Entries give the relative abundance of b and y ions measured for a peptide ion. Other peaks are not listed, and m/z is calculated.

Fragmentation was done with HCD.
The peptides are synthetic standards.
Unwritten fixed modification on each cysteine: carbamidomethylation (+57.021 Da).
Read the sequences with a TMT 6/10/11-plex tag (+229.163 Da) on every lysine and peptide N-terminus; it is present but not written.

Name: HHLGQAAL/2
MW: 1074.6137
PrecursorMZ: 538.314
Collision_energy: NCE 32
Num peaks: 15
132.102 3 y1
203.139 5 y2
274.176 2 y3
337.700 14 b4²⁺
367.229 10 b1
401.730 96 b5²⁺
402.235 36 y4
437.248 100 b6²⁺
459.256 5 y5
472.767 45 b7²⁺
504.288 27 b2
617.372 14 b3
674.394 7 b4
802.452 6 b5
873.489 2 b6

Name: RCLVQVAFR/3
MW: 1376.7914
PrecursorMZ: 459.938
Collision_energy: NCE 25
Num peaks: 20
175.119 50 y1
193.639 8 b1²⁺
246.650 2 y4²⁺
273.655 17 b2²⁺
310.679 4 y5²⁺
322.187 11 y2
330.197 13 b3²⁺
379.731 24 b4²⁺
393.224 30 y3
443.760 43 b5²⁺
492.293 45 y4
493.294 47 b6²⁺
528.813 100 b7²⁺
602.347 60 b8²⁺
620.352 67 y5
659.386 3 b3
719.420 17 y6
832.504 12 y7
992.535 6 y8
1056.619 5 b7

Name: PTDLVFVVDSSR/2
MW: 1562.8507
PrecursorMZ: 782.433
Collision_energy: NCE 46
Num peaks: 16
175.119 74 y1
262.151 14 y2
349.183 93 y3
428.271 6 b2
464.210 8 y4
543.298 100 b3
563.278 6 y5
656.382 59 b4
662.347 5 y6
755.450 52 b5
809.415 6 y7
902.518 25 b6
908.484 5 y8
1001.587 2 b7
1021.568 18 y9
1136.595 3 y10

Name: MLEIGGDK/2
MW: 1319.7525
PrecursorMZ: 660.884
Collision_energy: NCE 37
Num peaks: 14
361.211 70 b1
376.276 85 y1
474.295 39 b2
491.303 7 y2
548.324 16 y3
603.337 100 b3
605.346 65 y4
716.421 30 b4
718.430 45 y5
773.443 13 b5
830.464 9 b6
847.472 31 y6
945.491 36 b7
960.556 34 y7

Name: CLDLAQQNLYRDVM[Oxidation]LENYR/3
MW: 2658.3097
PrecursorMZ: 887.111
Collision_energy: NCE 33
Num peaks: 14
175.119 30 y1
390.201 30 b1
452.225 30 y3
503.285 10 b2
618.312 70 b3
731.396 30 b4
802.433 30 b5
860.438 100 b12²⁺
909.972 20 b13²⁺
930.492 20 b6
983.490 10 b14²⁺
1021.510 20 y16²⁺
1104.553 10 b16²⁺
1211.584 10 y9

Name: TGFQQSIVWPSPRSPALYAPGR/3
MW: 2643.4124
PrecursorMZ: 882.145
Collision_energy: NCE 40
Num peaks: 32
175.119 90 y1
232.140 6 y2
329.193 56 y3
331.218 42 b1
388.239 38 b2
400.230 23 y4
535.308 62 b3
563.294 19 y5
592.830 23 y11²⁺
663.366 62 b4
676.378 19 y6
684.873 27 y13²⁺
747.415 15 y7
777.912 10 y14²⁺
791.425 48 b5
827.447 23 y15²⁺
844.468 60 y8
878.457 100 b6
900.983 8 b14²⁺
927.505 15 y17²⁺
931.500 46 y9
985.028 17 b16²⁺
991.541 90 b7
1041.570 23 b17²⁺
1055.563 10 y19²⁺
1090.609 60 b8
1123.102 21 b18²⁺
1157.608 23 y21²⁺
1158.621 17 b19²⁺
1235.658 23 b21²⁺
1276.689 12 b9
1368.738 15 y13

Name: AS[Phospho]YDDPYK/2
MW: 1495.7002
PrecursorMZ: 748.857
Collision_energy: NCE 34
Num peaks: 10
301.207 13 b1
376.276 20 y1
468.206 3 b2
539.339 4 y2
636.392 100 y3
746.296 4 b4
751.419 12 y4
861.323 11 b5
866.446 3 y5
1029.509 5 y6

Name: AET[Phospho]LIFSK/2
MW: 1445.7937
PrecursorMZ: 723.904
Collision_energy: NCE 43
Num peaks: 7
301.207 83 b1
376.276 87 y1
430.250 72 b2
463.308 77 y2
610.376 100 y3
723.460 37 y4
836.544 20 y5

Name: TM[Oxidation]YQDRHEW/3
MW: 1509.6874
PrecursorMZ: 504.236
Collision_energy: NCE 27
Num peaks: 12
205.097 30 y1
314.154 8 y4²⁺
331.218 6 b1
334.140 7 y2
478.253 22 b2
520.755 29 b6²⁺
589.285 100 b7²⁺
641.317 8 b3
653.806 97 b8²⁺
742.327 21 y5
870.385 12 y6
884.402 9 b5

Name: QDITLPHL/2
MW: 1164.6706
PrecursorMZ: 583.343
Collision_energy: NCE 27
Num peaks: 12
269.161 16 y2
358.229 2 b1
366.214 100 y3
473.256 12 b2
479.298 3 y4
517.795 78 b7²⁺
580.345 2 y5
586.340 5 b3
687.387 22 b4
693.429 5 y6
800.472 87 b5
897.524 4 b6

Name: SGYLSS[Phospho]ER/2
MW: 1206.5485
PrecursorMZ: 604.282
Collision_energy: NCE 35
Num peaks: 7
175.119 100 y1
304.162 58 y2
317.202 16 b1
374.224 11 b2
537.287 87 b3
650.371 66 b4
737.403 8 b5

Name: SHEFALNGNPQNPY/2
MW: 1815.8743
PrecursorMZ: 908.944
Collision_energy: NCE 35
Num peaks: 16
182.081 5 y1
279.134 100 y2
317.202 10 b1
393.177 15 y3
454.261 24 b2
514.772 19 b7²⁺
543.282 26 b8²⁺
583.304 55 b3
600.304 16 b9²⁺
648.830 8 b10²⁺
730.372 44 b4
801.409 54 b5
914.493 26 b6
1028.536 18 b7
1085.558 11 b8
1199.601 36 b9

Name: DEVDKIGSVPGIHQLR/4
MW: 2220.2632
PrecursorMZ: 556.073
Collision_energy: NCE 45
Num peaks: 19
175.119 92 y1
277.164 40 y4²⁺
288.203 24 y2
345.197 66 b1
410.743 18 y7²⁺
416.262 41 y3
474.240 29 b2
523.300 100 b5²⁺
553.320 57 y4
573.308 22 b3
579.842 23 b6²⁺
608.353 45 b7²⁺
651.869 61 b8²⁺
666.405 16 y5
688.335 54 b4
701.403 17 b9²⁺
723.426 42 y6
778.440 15 b11²⁺
820.479 57 y7

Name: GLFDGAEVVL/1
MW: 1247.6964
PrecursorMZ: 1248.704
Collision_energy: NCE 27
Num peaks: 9
287.192 3 b1
400.276 10 b2
547.344 16 b3
662.371 91 b4
719.393 9 b5
790.430 27 b6
919.472 66 b7
1018.541 100 b8
1117.609 93 b9